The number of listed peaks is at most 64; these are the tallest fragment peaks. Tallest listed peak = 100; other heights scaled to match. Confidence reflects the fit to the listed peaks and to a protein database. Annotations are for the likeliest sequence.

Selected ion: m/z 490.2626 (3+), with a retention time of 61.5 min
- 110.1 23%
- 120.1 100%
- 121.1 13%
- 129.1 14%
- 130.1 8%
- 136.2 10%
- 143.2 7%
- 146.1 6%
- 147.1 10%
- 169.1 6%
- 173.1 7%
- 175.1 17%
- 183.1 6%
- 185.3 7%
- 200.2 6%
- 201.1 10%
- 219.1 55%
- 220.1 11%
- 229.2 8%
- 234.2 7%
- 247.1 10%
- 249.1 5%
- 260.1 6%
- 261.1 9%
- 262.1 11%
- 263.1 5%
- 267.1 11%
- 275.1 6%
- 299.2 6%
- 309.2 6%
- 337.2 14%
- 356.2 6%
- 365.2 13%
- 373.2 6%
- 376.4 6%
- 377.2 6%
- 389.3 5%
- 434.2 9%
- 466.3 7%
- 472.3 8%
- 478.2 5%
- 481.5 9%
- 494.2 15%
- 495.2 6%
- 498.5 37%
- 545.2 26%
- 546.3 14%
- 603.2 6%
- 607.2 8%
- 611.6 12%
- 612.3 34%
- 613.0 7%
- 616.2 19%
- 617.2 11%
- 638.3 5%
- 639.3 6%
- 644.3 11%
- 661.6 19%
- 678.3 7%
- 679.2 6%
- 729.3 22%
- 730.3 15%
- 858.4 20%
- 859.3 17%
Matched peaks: 110.1 is immonium H, 120.1 is immonium F, 175.1 is y1, 219.1 is a2, 247.1 is b2, 365.2 is y6^2+, 498.5 is y8^2+, 545.2 is y4, 612.3 is y11^2+, 616.2 is y5, 661.6 is y12^2+, 729.3 is y6, 858.4 is y7
Possible peptides:
1. FVGGLHELAPLC(cam)R, probability 99%
Elemental formula: C66H105N19O17S; Monoisotopic mass: 1467.7657 Da; Explained intensity: 48%; Backbone bonds with an ion: 8 of 12; Protein: Putative DNA-directed RNA polymerase beta subunit 3 (SPN3US_0042, G5DED5); Precursor neutral mass: 1467.766 Da

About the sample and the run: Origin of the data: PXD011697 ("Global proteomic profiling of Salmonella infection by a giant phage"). Material from Salmonella phage SPN3US was analysed. Digestion of the proteins employed trypsin. Acquisition instrument: Orbitrap Fusion Lumos. Fragments were measured at unit resolution, so match them within 0.5 m/z.